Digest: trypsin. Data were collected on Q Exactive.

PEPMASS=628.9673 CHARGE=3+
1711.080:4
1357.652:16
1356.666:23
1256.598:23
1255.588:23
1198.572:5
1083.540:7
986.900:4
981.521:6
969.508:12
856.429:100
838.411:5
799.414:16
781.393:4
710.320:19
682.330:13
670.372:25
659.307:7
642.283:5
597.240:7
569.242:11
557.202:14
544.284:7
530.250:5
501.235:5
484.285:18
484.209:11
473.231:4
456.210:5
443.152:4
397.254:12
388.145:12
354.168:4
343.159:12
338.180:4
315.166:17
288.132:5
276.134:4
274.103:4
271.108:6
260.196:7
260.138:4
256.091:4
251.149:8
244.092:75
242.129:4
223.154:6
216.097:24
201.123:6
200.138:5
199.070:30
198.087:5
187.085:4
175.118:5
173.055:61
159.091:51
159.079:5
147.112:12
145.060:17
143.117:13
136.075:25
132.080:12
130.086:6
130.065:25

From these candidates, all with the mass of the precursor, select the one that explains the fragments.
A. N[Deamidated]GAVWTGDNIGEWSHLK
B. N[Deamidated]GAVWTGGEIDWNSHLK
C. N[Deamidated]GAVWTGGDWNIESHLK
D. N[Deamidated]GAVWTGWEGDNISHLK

Answer: A
b and y ions with a match: 13 for A, 10 for B, 10 for C and 10 for D.

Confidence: 95%
Ions assigned: 130.086 y1-17; 145.060 a2; 147.112 y1; 159.091 Imm-W; 173.055 b2; 216.097 a3; 223.154 internal HL-28; 244.092 b3; 251.149 internal HL; 256.091 internal TGD-18; 260.138 internal WT-28; 260.196 y2; 274.103 internal TGD; 288.132 internal WT; 315.166 a4; 338.180 internal SHL; 343.159 b4; 388.145 internal TGDN; 397.254 y3; 484.285 y4; 670.372 y5; 781.393 y6-18; 799.414 y6; 838.411 y7-18; 856.429 y7; 969.508 y8; 1198.572 y10; 1255.588 y11; 1256.598 y11 isotope